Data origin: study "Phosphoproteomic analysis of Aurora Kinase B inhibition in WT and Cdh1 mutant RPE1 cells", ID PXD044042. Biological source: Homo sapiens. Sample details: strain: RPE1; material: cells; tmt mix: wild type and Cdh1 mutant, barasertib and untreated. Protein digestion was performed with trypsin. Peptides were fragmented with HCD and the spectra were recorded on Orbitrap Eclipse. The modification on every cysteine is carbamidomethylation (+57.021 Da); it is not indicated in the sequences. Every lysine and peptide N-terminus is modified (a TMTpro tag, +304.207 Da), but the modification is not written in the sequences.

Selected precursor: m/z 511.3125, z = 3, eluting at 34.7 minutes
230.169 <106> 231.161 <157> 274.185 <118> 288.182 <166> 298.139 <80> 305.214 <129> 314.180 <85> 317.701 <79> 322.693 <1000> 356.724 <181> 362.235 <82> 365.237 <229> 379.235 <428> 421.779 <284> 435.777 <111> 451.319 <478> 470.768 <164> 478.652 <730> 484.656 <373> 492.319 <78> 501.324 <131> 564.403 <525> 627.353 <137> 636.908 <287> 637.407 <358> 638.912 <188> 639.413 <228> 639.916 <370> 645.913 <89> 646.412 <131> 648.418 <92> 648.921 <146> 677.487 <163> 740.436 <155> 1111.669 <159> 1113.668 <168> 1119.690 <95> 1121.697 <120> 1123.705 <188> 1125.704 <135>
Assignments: y1 +K 451.32, y2 +L 564.40, y3 +I 677.49, b1++ +R 231.16, b2++ +N 288.18, b3-H3PO4++ 322.69, b4-H3PO4++ 379.24, b5-H3PO4++ 435.78, b6-H3PO4++ 492.32, p-H3PO4+++ 478.65, intact tag 305.21
Suggested sequence: RNS[Phospho]LILK - 90%
Elemental formula: C53[13C]14H121N14[15N]4O19P; Precursor mass error: +0.8 ppm; Explained intensity: 44%